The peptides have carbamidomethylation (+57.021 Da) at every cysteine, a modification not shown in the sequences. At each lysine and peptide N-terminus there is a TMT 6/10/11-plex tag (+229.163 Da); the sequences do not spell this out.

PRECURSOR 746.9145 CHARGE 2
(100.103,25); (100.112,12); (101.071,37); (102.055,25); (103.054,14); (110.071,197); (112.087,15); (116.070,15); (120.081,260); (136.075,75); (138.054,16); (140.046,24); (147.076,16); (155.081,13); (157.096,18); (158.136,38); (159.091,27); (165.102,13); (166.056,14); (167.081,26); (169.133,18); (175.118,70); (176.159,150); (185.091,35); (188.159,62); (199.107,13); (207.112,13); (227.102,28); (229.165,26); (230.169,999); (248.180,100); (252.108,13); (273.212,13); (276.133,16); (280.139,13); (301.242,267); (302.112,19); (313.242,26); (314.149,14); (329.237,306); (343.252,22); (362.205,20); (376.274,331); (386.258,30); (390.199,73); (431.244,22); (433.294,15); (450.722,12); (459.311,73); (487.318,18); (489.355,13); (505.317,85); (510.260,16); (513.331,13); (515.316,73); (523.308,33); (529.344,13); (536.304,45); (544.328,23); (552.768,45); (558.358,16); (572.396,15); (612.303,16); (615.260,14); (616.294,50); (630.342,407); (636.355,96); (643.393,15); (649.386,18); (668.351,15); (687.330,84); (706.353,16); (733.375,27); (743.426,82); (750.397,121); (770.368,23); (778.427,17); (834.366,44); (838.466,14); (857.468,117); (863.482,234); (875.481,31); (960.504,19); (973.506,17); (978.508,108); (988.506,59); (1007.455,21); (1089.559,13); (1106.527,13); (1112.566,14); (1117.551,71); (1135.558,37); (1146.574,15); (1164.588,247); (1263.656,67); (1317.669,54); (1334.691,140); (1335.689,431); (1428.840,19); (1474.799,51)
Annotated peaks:
imm E 102.055
imm W 159.091
intact tag 230.169
a1 301.242
b1 329.237
y1 376.274
a2 487.318
y2 505.317
b2 515.316
b3 630.342
y3 636.355
y4-NH3 733.375
b4 743.426
y4 750.397
b5 857.468
y5 863.482
y6-H2O 960.504
y6 978.508
b6 988.506
a7 1089.559
b7 1117.551
y7-H2O 1146.574
y7 1164.588
Best match: VWDLNMEK - very high
Modified residues: only the fixed ones; Chemical formula: C62[13C]8H111N13[15N]2O18S; Calculated monoisotopic mass: 1491.8161 Da; Error: -1.1 ppm; Bonds covered: 7 of 7; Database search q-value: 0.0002; Protein match: Serine/threonine-protein phosphatase 2A 55 kDa regulatory subunit B (NEMVEDRAFT_v1g192352, A7SQ97)

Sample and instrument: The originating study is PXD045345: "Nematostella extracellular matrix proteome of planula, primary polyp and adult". The material is from Nematostella vectensis. Sample conditions: material: decellularized mesoglea (extracellular matrix). Digest: trypsin. The mass spectrometer was Q Exactive.